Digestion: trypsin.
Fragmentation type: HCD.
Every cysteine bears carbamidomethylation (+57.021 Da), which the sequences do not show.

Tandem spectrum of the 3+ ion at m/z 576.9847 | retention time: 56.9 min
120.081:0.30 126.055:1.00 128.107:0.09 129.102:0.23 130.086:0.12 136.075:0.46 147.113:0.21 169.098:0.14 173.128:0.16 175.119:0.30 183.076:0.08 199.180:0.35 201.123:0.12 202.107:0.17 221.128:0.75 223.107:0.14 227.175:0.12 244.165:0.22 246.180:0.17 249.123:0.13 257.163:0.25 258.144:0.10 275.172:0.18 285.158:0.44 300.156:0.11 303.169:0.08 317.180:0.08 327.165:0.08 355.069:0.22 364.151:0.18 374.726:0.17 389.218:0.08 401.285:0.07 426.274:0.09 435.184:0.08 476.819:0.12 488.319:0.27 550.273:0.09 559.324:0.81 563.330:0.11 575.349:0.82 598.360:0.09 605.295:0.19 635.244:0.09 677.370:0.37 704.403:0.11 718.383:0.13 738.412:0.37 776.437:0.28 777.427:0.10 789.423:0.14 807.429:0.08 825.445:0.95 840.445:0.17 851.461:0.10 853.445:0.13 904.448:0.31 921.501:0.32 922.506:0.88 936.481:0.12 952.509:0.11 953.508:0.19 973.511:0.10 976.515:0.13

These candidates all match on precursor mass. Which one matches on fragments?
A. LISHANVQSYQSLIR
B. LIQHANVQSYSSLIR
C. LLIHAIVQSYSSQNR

B, namely LIQHANVQSYSSLIR.

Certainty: 0.99
Fragment matches:
mz,ion
136.075,immonium Y
175.119,y1
199.180,a2
227.175,b2
401.285,y3
488.319,y4
563.330,b5
575.349,y5
677.370,b6
738.412,y6
776.437,b7
807.429,y7-H2O
825.445,y7
936.481,y8-NH3
953.508,y8
973.511,b9-H2O
Apparently also in the isolation window: TFDAIVM(+15.99)DPK (2+), giving y1 147.113, y2 244.165, b2 249.123, b3 364.151, b4 435.184, y5 605.295, y6 718.383, y8 904.448